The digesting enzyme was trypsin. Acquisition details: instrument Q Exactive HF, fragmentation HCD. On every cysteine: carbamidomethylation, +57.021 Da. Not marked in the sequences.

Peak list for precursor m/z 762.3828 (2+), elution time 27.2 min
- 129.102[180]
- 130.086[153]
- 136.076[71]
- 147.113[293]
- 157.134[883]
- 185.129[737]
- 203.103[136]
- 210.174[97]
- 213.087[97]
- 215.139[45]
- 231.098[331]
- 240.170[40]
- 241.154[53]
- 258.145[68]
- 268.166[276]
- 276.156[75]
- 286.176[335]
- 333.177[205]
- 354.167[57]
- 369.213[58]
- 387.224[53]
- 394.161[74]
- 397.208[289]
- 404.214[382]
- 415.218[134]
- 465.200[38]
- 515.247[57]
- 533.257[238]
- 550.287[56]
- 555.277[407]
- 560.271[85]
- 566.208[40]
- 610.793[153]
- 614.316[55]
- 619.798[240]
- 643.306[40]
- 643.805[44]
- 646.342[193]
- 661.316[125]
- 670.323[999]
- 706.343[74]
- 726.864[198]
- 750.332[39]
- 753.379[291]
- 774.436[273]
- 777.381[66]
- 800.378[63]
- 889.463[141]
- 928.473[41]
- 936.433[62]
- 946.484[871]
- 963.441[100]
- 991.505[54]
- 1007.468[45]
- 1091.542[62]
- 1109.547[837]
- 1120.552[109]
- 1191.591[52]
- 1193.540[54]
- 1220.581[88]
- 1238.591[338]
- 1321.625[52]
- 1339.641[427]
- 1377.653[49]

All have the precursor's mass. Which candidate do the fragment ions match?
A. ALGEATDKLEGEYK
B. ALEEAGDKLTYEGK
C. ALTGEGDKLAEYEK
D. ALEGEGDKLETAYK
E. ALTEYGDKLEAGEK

Final answer: E, ALTEYGDKLEAGEK. In terms of matched b and y ions, the counts are 6 for A, 8 for B, 10 for C, 7 for D and 24 for E.

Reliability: 0.99
Labelled peaks:
129.10  y1-H2O
130.09  y1-NH3
136.08  imm Y
147.11  y1
157.13  a2
185.13  b2
203.10  internal TE-CO
213.09  internal TE-H2O
215.14  internal LT
231.10  internal TE
258.15  y2-H2O
268.17  b3-H2O
276.16  y2
286.18  b3
333.18  y3
387.22  a4
394.16  internal TEY
397.21  b4-H2O
404.21  y4
415.22  b4
515.25  y5-H2O
533.26  y5
555.28  y10++
560.27  b5-H2O
610.79  y11-H2O++
619.80  y11++
646.34  y6
661.32  y12-H2O++
670.32  y12++
726.86  y13++
750.33  b7
753.38  p-H2O++
774.44  y7
889.46  y8
928.47  y9-H2O
946.48  y9
991.51  b9
1091.54  y10-H2O
1109.55  y10
1120.55  b10
1191.59  b11
1220.58  y11-H2O
1238.59  y11
1321.63  y12-H2O
1339.64  y12
1377.65  b13